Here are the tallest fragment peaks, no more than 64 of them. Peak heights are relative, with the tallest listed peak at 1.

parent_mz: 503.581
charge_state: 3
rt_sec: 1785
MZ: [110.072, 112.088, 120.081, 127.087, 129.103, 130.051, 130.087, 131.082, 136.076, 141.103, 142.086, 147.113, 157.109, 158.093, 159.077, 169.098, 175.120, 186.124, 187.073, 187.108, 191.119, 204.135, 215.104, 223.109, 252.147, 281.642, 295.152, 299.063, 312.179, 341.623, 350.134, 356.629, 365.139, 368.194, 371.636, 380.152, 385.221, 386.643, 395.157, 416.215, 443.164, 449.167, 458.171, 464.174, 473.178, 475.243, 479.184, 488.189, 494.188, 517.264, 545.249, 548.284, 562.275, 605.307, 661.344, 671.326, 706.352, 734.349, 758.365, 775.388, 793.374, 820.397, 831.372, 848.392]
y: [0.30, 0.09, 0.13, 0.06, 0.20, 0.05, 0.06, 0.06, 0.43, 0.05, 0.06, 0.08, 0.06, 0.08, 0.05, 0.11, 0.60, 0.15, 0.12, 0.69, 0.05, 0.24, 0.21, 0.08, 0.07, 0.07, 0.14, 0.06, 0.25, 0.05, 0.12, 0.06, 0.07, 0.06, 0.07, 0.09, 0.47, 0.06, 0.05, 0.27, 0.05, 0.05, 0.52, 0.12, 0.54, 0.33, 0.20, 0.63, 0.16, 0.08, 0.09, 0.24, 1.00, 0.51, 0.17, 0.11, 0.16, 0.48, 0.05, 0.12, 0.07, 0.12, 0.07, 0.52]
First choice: RIDYGENVSYHR
Estimated confidence: 99%
Close rivals: none close
Mods: none; Formula: C65H97N21O21; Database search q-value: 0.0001; Stretches of unproven order: R1-D3
Assignments:
m/z 110.072: immonium H
m/z 112.088: immonium R-17
m/z 127.087: b2-17^2
m/z 136.076: immonium Y
m/z 157.109: y1-18
m/z 158.093: y1-17
m/z 159.077: internal GE-28
m/z 169.098: internal VS-18
m/z 175.120: y1
m/z 187.073: internal GE
m/z 187.108: internal VS
m/z 281.642: y4^2
m/z 295.152: y2-17
m/z 312.179: y2
m/z 350.134: internal YGE
m/z 368.194: b3-17
m/z 385.221: b3
m/z 475.243: y3
m/z 545.249: y4-17
m/z 548.284: b4
m/z 562.275: y4
m/z 605.307: b5
m/z 661.344: y5
m/z 706.352: a6
m/z 734.349: b6
m/z 758.365: y6-17
m/z 775.388: y6
m/z 820.397: a7
m/z 831.372: b7-17
m/z 848.392: b7

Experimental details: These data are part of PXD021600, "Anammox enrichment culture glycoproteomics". Species in the dataset: Candidatus Kuenenia stuttgartensis and Candidatus Brocadia sapporoensis. The protease used was trypsin. Setup: Q Exactive, HCD.